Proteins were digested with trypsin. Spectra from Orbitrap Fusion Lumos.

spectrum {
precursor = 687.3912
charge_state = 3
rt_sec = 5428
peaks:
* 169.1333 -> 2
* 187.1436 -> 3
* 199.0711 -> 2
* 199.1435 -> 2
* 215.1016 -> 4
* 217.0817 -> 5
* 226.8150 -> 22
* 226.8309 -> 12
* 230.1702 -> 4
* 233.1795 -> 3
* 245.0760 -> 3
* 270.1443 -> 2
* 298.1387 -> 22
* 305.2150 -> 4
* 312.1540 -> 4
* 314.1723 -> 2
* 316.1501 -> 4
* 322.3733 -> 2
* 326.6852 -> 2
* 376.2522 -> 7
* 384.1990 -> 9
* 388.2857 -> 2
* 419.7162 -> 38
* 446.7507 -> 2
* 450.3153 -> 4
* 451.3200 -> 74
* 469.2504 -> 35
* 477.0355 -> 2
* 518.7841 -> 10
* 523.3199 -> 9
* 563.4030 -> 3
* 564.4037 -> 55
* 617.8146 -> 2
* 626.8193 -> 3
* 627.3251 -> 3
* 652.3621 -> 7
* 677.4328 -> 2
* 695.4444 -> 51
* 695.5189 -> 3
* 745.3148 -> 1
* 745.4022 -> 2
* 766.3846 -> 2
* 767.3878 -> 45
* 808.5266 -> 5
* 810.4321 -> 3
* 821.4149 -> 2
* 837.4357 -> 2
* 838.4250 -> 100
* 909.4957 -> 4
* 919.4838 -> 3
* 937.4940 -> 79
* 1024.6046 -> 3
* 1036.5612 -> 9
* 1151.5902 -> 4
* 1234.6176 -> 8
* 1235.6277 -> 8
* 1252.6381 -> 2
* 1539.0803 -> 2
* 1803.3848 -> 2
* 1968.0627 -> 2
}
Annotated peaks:
b5+	838.43
b6+	937.49
y1+	451.32
y2+	564.40
y3+	695.44
b4+	767.39
int(VDT-H2O)	298.14
b2+	523.32
b7+	1036.56
b9-H2O+ isotope	1235.63
b9-H2O+	1234.62
b3+	652.36
b1+	376.25
int(DT)	217.08
y4+	808.53
int(VDT)	316.15
whole tag	305.22
b8+	1151.59
int(VD)	215.10
a6+	909.50
int(ED)	245.08
a5+	810.43
y6+	1024.60
b6-H2O+	919.48
int(VV)	199.14
b9+	1252.64
y3-H2O+	677.43
int(DT-H2O)	199.07
int(VVD)	314.17
Match: [+304.2071]-AFEDAVVDTLMIK[+304.2071] (almost certain)
Modifications: a TMTpro tag on the N-terminus and a TMTpro tag on K13
Molecular formula: C81[13C]14H156N16[15N]4O27S
Calculated monoisotopic mass: 2059.1521 Da
Error: -0.1 ppm
Backbone bonds with an ion: 12 of 12
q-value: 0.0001
Precursor neutral mass: 2059.152 Da
Residues the ladder does not order: none